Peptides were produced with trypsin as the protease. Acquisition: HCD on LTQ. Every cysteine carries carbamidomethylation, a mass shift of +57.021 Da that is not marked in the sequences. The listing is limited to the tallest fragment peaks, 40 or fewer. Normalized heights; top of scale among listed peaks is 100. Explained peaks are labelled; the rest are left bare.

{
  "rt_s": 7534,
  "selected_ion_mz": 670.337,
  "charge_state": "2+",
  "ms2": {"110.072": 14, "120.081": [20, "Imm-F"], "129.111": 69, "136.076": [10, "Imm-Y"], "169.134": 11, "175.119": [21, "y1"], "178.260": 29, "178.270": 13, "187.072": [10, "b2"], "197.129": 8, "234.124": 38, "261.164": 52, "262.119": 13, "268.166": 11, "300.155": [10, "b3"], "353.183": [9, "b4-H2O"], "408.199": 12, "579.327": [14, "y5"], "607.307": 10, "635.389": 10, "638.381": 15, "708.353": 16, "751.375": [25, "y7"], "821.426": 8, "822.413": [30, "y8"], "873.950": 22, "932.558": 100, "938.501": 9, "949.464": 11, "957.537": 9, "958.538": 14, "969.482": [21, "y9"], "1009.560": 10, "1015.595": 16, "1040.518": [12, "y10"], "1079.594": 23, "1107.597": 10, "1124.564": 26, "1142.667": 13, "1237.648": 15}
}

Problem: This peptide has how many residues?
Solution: It has 13 residues.

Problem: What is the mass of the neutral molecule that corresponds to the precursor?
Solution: 1338.659 Da, calculated as (m/z − 1.00728) × 2.

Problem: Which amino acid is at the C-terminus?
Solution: That is arginine (R).

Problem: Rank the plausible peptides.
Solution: EGLAFAGDAYIGR (99%)